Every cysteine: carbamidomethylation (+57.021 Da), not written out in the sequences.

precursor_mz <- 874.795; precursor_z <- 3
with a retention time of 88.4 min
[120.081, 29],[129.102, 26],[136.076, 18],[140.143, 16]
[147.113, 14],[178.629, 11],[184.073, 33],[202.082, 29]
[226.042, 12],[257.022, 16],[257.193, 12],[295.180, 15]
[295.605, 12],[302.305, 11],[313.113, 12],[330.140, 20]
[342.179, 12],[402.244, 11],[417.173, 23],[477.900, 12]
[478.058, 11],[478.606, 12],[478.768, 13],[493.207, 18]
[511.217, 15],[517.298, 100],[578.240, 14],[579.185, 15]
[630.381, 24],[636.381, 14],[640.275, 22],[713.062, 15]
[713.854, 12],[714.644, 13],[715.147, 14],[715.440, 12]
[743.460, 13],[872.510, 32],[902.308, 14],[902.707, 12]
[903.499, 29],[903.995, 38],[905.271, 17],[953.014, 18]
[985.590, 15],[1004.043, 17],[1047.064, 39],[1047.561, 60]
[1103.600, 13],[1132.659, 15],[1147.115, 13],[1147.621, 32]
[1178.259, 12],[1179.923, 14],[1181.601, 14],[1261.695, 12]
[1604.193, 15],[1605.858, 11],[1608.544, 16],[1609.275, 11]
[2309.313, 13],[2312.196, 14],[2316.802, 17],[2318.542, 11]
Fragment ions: 147.113: y1+; 517.298: y5+; 630.381: y6+; 743.460: y7+; 872.510: y8+; 985.590: y9+; 1132.659: y10+; 1261.695: y11+; 903.499: y16++; 953.014: y17++; 1047.064: y19++; 1103.600: y20++; 1147.115: y21++; 202.082: b2+; 330.140: b3+; 417.173: b4+; 129.102: y1-H2O+; 184.073: b2-H2O+; 313.113: b3-NH3+; 120.081: imm. F; 903.995: y16++ M+1; 1047.561: y19++ M+1; 1147.621: y21++ M+1
Best match: SNQSLSTVGPFDKEFIELLPSSVK, probability 0.99
Chemical formula: C118H188N28O39
Calculated mass: 2621.3588 Da
Explained intensity: 53%
Backbone bonds with an ion: 14 of 23
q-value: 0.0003
Measured neutral mass: 2621.363 Da
Residues the ladder does not order: S1-N2, S6-T7, G9-K13, P20-V23

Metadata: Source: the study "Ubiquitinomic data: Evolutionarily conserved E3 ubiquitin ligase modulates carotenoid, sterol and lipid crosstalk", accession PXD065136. Sampled organism(s): Phaffia rhodozyma. Enzymatic digestion was performed using trypsin. Acquired on Q Exactive HF-X with HCD.